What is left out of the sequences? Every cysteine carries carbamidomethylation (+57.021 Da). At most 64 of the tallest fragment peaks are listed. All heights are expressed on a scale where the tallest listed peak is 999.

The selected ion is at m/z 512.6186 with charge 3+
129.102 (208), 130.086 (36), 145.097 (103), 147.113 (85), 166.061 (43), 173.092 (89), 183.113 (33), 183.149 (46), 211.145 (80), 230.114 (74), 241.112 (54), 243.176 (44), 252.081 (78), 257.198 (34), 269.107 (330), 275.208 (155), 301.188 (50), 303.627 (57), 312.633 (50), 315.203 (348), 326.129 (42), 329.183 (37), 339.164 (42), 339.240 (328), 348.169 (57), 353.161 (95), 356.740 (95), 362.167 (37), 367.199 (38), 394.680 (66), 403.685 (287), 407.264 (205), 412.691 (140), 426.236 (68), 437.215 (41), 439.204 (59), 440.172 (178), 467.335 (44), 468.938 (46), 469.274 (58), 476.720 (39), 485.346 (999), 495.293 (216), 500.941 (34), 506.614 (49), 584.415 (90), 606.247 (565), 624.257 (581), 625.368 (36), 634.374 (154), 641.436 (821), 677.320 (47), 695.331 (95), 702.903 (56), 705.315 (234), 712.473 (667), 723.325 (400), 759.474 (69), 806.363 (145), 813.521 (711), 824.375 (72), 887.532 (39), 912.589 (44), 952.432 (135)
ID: MHGGGPSVTAGVPLKK
Confidence: confident
PTMs: none
Formula: C67H114N20O19S
Matched intensity: 88%
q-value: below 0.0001
Precursor neutral mass: 1534.834 Da
Order taken from the database: P6-S7, P13-L14
Peak assignments:
  147.113 y1
  275.208 y2
  485.346 y4
  243.176 y4^2
  584.415 y5
  641.436 y6
  712.473 y7
  356.740 y7^2
  813.521 y8
  407.264 y8^2
  912.589 y9
  634.374 y14^2
  702.903 y15^2
  468.938 y15^3
  269.107 b2
  326.129 b3
  440.172 b5
  624.257 b7
  312.633 b7^2
  723.325 b8
  362.167 b8^2
  824.375 b9
  412.691 b9^2
  952.432 b11
  476.720 b11^2
  129.102 y1-H2O
  130.086 y1-NH3
  257.198 y2-H2O
  467.335 y4-H2O
  625.368 y14-H2O^2
  606.247 b7-H2O
  303.627 b7-H2O^2
  705.315 b8-H2O
  353.161 b8-H2O^2
  806.363 b9-H2O
  403.685 b9-H2O^2
  439.204 b10-H2O^2
  241.112 a2
  695.331 a8
  506.614 precursor-H2O^3
  145.097 internal TA-CO
  173.092 internal TA
  183.149 internal PL-CO
  211.145 internal PL
  230.114 internal TAG
  329.183 internal VTAG
  339.240 internal PLK
  469.274 y15^3+i

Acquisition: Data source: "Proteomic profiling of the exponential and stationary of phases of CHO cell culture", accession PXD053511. The biological material was derived from Cricetulus griseus. Sample conditions: strain: CHO-K1GS (non-antibody producing); material: cell pellet; medium: CD FortiCHO with 4 mM L-glutamine; treatment: cycloheximide before harvest; dose: 100 µg/ml for 5 min; time: 96 h (exponential phase). The digesting enzyme was trypsin. The measurements used Orbitrap Eclipse as the mass spectrometer and HCD for fragmentation.